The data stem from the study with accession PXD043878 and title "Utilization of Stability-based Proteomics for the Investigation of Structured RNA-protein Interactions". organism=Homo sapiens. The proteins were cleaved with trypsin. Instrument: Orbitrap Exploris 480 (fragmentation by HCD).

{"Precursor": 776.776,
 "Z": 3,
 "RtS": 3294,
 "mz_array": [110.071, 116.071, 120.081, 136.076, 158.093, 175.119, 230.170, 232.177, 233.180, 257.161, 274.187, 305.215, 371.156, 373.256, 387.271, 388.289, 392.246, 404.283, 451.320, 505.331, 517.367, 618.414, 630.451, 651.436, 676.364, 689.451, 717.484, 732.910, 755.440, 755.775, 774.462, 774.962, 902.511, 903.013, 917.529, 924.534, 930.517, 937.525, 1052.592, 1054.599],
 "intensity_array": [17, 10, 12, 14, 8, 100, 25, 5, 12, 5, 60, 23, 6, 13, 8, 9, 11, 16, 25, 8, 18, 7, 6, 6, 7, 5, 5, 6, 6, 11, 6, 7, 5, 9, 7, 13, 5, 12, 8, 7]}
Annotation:
  305.215 tag ion
  392.246 b1
  451.320 y1
  505.331 b2
  618.414 b3
  689.451 b4
  755.440 prec-CH4SO+++
  755.775 prec-CH4SO+++ isotope
Sequence: (+304.21)-SILAETEGM(+15.99)LRDLQK(+304.21), high, 90%
Modified residues: a TMTpro tag on the N-terminus, oxidation on M9 and a TMTpro tag on K15
Calculated monoisotopic mass: 2327.3016 Da
Cleavages seen: 5 of 14
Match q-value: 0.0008
Protein: Ribosome-binding protein 1 (RRBP1, Q9P2E9)
Residues: 1133-1147
Observed mass: 2327.306 Da